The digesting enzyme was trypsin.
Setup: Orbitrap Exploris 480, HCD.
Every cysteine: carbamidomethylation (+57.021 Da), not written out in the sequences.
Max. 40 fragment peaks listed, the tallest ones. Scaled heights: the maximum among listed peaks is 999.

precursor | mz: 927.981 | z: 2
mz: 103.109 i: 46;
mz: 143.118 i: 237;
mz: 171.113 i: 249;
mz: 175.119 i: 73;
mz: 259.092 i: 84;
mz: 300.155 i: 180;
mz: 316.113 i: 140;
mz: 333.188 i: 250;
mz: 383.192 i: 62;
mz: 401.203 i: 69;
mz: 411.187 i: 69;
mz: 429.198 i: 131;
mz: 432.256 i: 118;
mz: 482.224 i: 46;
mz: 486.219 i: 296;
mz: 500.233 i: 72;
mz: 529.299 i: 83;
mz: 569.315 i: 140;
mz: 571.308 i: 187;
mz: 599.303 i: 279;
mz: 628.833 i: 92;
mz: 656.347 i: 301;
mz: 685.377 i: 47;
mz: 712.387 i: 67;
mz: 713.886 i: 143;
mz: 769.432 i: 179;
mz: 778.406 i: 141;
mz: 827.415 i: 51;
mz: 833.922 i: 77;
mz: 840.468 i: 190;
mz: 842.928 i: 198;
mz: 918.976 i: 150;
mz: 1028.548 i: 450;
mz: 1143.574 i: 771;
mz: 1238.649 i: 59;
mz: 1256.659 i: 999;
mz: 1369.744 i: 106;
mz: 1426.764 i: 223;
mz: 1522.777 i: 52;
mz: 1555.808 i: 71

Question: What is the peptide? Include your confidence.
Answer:
1. AVEEGILDTSALSHVGTR | 99%

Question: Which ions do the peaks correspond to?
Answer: 175.119 -> y1 +R; 333.188 -> y3 +GT; 432.256 -> y4 +V; 569.315 -> y5 +H; 656.347 -> y6 +S; 769.432 -> y7 +L; 840.468 -> y8 +A; 1028.548 -> y10 +TS; 1143.574 -> y11 +D; 1256.659 -> y12 +L; 628.833 -> y12++; 1369.744 -> y13 +I; 685.377 -> y13++; 1426.764 -> y14 +G; 713.886 -> y14++; 1555.808 -> y15 +E; 778.406 -> y15++; 842.928 -> y16++ +E; 171.113 -> b2 +AV; 300.155 -> b3 +E; 429.198 -> b4 +E; 486.219 -> b5 +G; 599.303 -> b6 +I; 712.387 -> b7 +L; 827.415 -> b8 +D; 1522.777 -> b15; 1238.649 -> y12-H2O; 833.922 -> y16-H2O++; 411.187 -> b4-H2O; 143.118 -> a2; 401.203 -> a4; 571.308 -> a6; 918.976 -> precursor-H2O++; 259.092 -> internal EE; 316.113 -> internal EEG

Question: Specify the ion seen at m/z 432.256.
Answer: Peak m/z 432.256 -> y4: the last 4 residues (VGTR), charge 1+.

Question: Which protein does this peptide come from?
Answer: Agmatinase (speB, D6B1E5, Streptomyces albidoflavus), residues 179 to 196.